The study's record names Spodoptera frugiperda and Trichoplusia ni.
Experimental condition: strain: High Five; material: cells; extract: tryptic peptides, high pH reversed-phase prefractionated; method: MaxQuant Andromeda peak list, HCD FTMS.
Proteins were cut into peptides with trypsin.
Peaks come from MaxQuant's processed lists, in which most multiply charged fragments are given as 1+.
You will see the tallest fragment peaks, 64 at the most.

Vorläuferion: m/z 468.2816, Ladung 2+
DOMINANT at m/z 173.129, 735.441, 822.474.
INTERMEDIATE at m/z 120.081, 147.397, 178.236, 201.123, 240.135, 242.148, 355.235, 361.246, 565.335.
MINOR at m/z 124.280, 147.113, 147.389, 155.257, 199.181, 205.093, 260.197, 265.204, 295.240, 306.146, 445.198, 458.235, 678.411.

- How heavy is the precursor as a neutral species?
  934.549 Da, calculated as (m/z − 1.00728) × 2.

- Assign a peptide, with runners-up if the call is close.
  LSGLGFTIK
P(correct): 99%

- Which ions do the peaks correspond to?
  [(120.081, "Imm-F"), (147.113, "y1"), (173.129, "a2"), (201.123, "b2"), (240.135, "b3-H2O"), (260.197, "y2"), (306.146, "internal-GFT"), (361.246, "y3"), (565.335, "y5"), (735.441, "y7"), (822.474, "y8")]

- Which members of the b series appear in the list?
  b2.

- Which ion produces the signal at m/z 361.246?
  m/z: 361.246 | Ion: y3 | Description: the last 3 residues (TIK), charge 1+

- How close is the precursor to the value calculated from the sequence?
  Theoretical m/z = 468.2817, thus error = -0.1 ppm.

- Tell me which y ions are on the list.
  y1, y2, y3, y5, y7 and y8.